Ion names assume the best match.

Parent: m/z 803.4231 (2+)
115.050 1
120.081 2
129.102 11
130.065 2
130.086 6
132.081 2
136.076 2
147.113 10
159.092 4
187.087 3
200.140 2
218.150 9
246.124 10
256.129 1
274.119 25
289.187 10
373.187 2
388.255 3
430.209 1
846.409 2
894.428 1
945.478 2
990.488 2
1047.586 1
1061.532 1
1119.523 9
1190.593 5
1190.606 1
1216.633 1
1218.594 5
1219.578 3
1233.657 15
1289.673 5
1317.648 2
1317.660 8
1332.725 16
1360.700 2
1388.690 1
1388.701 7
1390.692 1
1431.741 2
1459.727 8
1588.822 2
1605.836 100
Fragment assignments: y1 = 147.11; y2 = 218.15; y3 = 289.19; y4 = 388.26; y9 = 1047.59; y11 = 1233.66; y12 = 1332.73; b2 = 274.12; b3 = 373.19; b4 = 430.21; b8 = 990.49; b9 = 1119.52; b10 = 1218.59; b11 = 1317.66; b12 = 1388.70; b13 = 1459.73; y1-18 = 129.10; y1-17 = 130.09; y2-18 = 200.14; y11-17 = 1216.63; a2 = 246.12; a10 = 1190.59; a12 = 1360.70; a13 = 1431.74; parent = 1605.84; immonium F = 120.08; immonium W = 159.09
Peptide matches:
- SWVGEQFREVVAAK (99%)
Elemental formula: C73H112N20O21 | Precursor mass error: +0.3 ppm | Backbone bonds with an ion: 10 of 13 | Taxon: Nematostella vectensis | Residues whose order the peaks leave open: S1-W2, Q6-R8

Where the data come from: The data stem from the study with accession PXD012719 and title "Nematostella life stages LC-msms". Organism(s): Nematostella vectensis. Proteolysis was carried out with trypsin. Data were collected on Q Exactive. The peak lists were processed by MaxQuant, which moves fragments of known charge to their 1+ m/z.